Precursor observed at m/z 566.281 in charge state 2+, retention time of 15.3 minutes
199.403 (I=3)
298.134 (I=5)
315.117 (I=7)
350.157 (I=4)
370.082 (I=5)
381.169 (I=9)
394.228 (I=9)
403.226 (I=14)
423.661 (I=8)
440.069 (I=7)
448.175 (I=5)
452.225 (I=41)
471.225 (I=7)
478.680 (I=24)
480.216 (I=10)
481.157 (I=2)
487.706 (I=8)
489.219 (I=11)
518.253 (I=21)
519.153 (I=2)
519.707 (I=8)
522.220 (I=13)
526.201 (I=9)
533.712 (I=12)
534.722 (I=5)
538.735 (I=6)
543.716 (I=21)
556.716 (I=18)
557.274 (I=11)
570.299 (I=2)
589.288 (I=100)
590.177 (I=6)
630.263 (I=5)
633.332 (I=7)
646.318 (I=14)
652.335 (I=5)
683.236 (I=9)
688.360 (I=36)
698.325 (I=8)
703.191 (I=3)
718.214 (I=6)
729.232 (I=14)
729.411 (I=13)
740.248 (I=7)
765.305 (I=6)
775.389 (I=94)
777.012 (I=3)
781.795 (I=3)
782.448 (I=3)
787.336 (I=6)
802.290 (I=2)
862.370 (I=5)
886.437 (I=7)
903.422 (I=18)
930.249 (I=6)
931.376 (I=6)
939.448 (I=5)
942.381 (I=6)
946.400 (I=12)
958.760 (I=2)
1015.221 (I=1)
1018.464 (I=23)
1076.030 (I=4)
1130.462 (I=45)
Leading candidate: LDQSVADVER (99%)
Modified residues: none; Elemental formula: C46H78N14O19; Calculated mass: 1130.5568 Da; Share of listed intensity explained: 43%; Backbone bonds with an ion: 7 of 9; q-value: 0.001; Termini: one end was not made by the enzyme; Order taken from the database: V8-R10
Assigned peaks: {"y3 +VER": 403.23, "y4 +D": 518.25, "y5 +A": 589.29, "y6 +V": 688.36, "y7 +S": 775.39, "y8 2+ +Q": 452.23, "y9 +D": 1018.46, "parent-H2O 2+": 557.27}

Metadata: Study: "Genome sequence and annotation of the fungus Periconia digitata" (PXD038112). Material from Periconia digitata was analysed. Sample conditions: strain: Y3 (CNCM I-4278); material: mycelium. Protein digestion was performed with trypsin. Acquisition was done on timsTOF Pro.